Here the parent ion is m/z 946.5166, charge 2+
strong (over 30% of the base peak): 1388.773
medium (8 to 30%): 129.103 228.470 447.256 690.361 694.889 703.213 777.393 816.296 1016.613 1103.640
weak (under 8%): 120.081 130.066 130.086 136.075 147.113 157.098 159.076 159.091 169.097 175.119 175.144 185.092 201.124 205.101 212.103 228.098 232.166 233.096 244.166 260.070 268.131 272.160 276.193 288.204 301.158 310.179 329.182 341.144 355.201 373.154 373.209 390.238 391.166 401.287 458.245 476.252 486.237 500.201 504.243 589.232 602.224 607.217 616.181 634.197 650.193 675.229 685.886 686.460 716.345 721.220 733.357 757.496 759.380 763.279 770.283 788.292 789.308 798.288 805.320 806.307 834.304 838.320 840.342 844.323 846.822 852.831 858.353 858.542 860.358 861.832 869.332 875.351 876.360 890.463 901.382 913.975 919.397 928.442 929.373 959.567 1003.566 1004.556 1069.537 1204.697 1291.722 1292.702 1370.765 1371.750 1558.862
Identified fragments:
| m/z | ion |
|---|---|
| 175.119 | y1 +R |
| 288.204 | y2 +I |
| 401.287 | y3 +I |
| 686.460 | y6 +SVV |
| 757.496 | y7 +A |
| 858.542 | y8 +T |
| 1016.613 | y10 +GT |
| 1103.640 | y11 +S |
| 1204.697 | y12 +T |
| 1291.722 | y13 +S |
| 1388.773 | y14 +P |
| 694.889 | y14++ |
| 1558.862 | y16 +GL |
| 233.096 | b2 +TM |
| 391.166 | b4 +TG |
| 504.243 | b5 +L |
| 1370.765 | y14-H2O |
| 1371.750 | y14-NH3 |
| 685.886 | y14-H2O++ |
| 373.154 | b4-H2O |
| 486.237 | b5-H2O |
| 205.101 | a2 |
| 476.252 | a5 |
| 157.098 | int(PS-CO) |
| 159.076 | int(TG) |
| 185.092 | int(PS) |
| 272.160 | int(TGL) |
| 355.201 | int(GLPS) |
Peptide call: TMTGLPSTSGTTASVVIIR
Confidence in the match: 90%
Formula: C80H142N22O28S | Monoisotopic mass: 1891.0085 Da | Intensity explained: 45% | Bonds covered: 14 of 18 | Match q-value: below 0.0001 | From protein: Protein phosphatase 1D (PPM1D, O15297) | Protein's organism: Homo sapiens | Observed mass: 1891.019 Da

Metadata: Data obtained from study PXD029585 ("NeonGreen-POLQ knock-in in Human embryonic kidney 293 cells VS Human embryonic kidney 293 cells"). Derived from Homo sapiens. The sample: strain: HEK-293T; material: nuclear extract; extract: mNeonGreen-Trap immunoprecipitation. Digestion of the proteins employed trypsin. Fragmentation by HCD; spectra measured on Orbitrap Exploris 480.